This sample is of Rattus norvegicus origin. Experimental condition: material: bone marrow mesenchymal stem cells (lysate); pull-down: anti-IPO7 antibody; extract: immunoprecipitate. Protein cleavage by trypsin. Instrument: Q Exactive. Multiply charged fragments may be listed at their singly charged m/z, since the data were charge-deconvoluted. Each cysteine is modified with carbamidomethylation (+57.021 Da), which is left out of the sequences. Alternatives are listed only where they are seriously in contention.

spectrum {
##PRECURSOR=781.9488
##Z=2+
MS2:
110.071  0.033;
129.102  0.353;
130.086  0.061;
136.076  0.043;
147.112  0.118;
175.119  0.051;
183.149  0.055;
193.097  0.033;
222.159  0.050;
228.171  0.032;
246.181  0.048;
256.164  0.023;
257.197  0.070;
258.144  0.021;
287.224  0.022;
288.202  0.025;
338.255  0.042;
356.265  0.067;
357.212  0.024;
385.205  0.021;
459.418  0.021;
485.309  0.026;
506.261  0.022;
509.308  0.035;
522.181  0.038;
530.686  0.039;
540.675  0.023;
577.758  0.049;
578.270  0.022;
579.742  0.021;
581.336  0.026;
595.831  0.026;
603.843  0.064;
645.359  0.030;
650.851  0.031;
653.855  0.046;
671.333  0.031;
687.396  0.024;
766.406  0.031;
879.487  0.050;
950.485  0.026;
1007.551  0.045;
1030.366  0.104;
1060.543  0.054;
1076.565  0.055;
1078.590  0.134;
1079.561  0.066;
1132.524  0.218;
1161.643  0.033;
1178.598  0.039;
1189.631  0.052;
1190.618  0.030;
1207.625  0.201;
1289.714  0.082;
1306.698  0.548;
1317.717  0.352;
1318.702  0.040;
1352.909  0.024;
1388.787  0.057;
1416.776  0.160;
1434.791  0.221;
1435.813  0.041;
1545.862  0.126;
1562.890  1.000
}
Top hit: KKVEAQLQELQVK and a sodium ion in place of a proton (+21.982 Da), position not fixed by the fragments (good, 90%)
Protein: Myosin-9 (Myh9, Q62812) | Protein positions: 1248-1260
Peak identities: y1-H2O at 129.102, y1-NH3 at 130.086, y1 at 147.112, y2-H2O at 228.171, y2 at 246.181, b2 at 257.197, b3-H2O at 338.255, b3 at 356.265, y3-NH3 at 357.212, b4 at 485.309, internal LQE[Cation:Na]L at 506.261, b11-NH3++ at 650.851, y11++ at 653.855, y6 at 766.406, y7 at 879.487, y8 at 1007.551, b9 at 1076.565, y9 at 1078.590, y10-H2O at 1189.631, y10-NH3 at 1190.618, y10 at 1207.625, a11 at 1289.714, y11 at 1306.698, b11 at 1317.717, a12 at 1388.787, b12 at 1416.776, y12 at 1434.791, prec at 1562.890